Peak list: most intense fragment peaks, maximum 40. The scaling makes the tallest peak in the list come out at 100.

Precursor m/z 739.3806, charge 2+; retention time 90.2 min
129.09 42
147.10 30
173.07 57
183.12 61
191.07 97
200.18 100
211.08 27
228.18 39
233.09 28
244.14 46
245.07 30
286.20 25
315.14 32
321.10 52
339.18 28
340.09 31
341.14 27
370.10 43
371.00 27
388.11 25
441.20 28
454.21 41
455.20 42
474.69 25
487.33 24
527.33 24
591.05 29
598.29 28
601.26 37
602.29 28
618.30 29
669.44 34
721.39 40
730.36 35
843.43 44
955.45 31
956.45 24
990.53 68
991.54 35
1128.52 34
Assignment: QVEDFKLIGDAATA (fairly confident, 90%)
Modifications: none
Chemical formula: C65H104N16O23
Calculated mass: 1476.7460 Da
Error: +0.4 ppm
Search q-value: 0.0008
Residues the ladder does not order: Q1-V2, E3-L7, I8-A12, T13-A14
Assignments:
200.18 → a_2
191.07 → y_2
455.20 → b_4-NH3
454.21 → b_4-H2O
228.18 → b_2
601.26 → b_5-H2O
730.36 → prec-H2O 2+
340.09 → b_3-NH3
955.45 → b_8-H2O
618.30 → y_7
339.18 → b_3-H2O
211.08 → b_2-NH3
487.33 → b_8 2+ or y_6-H2O
956.45 → b_8-H2O isotope

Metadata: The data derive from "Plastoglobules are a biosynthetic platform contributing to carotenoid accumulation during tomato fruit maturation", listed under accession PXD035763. The origin of the sample is Solanum lycopersicum. Sample details: strain: Micro-Tom; material: fruit plastoglobules. Enzyme used for proteolysis: trypsin. Data acquired on Orbitrap Exploris 480. Fragment m/z values are accurate only to about 0.5.